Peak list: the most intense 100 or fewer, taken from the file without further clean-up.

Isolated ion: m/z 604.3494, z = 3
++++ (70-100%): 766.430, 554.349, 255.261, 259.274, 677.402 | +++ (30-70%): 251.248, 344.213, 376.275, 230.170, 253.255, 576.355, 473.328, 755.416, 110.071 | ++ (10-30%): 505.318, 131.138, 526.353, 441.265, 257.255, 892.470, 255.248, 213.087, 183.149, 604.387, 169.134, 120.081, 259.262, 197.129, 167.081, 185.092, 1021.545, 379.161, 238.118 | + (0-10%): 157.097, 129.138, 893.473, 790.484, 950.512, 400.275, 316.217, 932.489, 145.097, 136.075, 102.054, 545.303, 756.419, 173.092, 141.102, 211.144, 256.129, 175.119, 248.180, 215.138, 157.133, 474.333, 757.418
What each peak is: 376.275 -> y1, 505.318 -> y2, 576.355 -> y3, 677.402 -> y4, 790.484 -> y5, 344.213 -> b1, 441.265 -> b2, 554.349 -> b3, 766.430 -> b5, 950.512 -> b7, 1021.545 -> b8, 316.217 -> a1, 526.353 -> a3, 145.097 -> internal-TA-CO, 157.097 -> internal-PS-CO, 167.081 -> internal-PS-H2O, 173.092 -> internal-TA, 183.149 -> internal-PL-CO, 185.092 -> internal-PS, 197.129 -> internal-IT-H2O, 211.144 -> internal-PL, 213.087 -> internal-PD, 215.138 -> internal-IT, 238.118 -> internal-PSA-H2O, 256.129 -> internal-PSA, 102.054 -> immonium E, 230.170 -> intact tag, 129.138 -> tag reporter, 131.138 -> tag reporter
Best candidate: [TMT6plex]-NPLPDPSAITAEK[TMT6plex] (confidence 99%)
PTMs: a TMT 6/10/11-plex tag on the N-terminus and a TMT 6/10/11-plex tag on K13; Molecular formula: C75[13C]8H137N17[15N]2O25; Precursor mass error: +1.2 ppm; Explained intensity: 56%; Bonds covered: 10 of 12; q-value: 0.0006; Residues whose order the peaks leave open: P4-D5, P6-S7

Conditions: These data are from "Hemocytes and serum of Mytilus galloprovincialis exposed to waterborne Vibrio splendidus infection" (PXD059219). The origin of the sample is Mytilus galloprovincialis. Mediterranean mussels were challenged with waterborne Vibrio splendidus for 24 hours and hemolymph proteomes were compared with unchallenged controls. Hemocytes and serum were analysed separately, each as a TMT 10-plex of 5 control and 5 infected pools, fractionated into 8 high-pH fractions. Sample conditions: run type: fraction series; material: hemocytes; tmt mix: 5 control and 5 Vibrio splendidus infected pools; fraction: high pH fraction 5. Protease for the digest: trypsin. Instrument for these spectra: LTQ Orbitrap Elite.